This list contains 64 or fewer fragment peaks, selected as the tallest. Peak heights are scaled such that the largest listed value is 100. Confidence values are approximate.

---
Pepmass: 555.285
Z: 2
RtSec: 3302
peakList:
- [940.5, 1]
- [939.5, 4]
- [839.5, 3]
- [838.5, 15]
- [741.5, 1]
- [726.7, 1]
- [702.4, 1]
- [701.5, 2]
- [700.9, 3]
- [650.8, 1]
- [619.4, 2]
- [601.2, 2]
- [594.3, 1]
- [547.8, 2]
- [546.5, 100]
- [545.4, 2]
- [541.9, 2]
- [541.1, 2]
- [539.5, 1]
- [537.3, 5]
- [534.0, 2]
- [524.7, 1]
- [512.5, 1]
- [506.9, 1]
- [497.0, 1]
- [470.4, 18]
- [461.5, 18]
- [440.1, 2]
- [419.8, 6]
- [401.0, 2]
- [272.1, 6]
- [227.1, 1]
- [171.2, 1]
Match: VATPFGGFE[Carbamidomethyl]K (possible); else VATPFGGFEK[Carbamidomethyl] (unlikely)
Positional isomers that this scan does not fully resolve.
Neutral mass: 1108.555 Da
Peaks accounted for for the first candidate: y4 (537.3); y7 (838.5); y7^2 (419.8); y8 (939.5); y8^2 (470.4); b3 (272.1); y8-H2O^2 (461.5); parent-H2O^2 (546.5); y7 M+1 (839.5); y8 M+1 (940.5)

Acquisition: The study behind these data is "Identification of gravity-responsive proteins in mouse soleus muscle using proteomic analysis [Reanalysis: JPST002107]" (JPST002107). This one is from Mus musculus. The sample: strain: C57BL/6J; material: soleus muscle; treatment: hypergravity. The sample was digested using trypsin. Spectra were acquired on LTQ Orbitrap Elite. Fragments were measured at unit resolution, so match them within 0.5 m/z.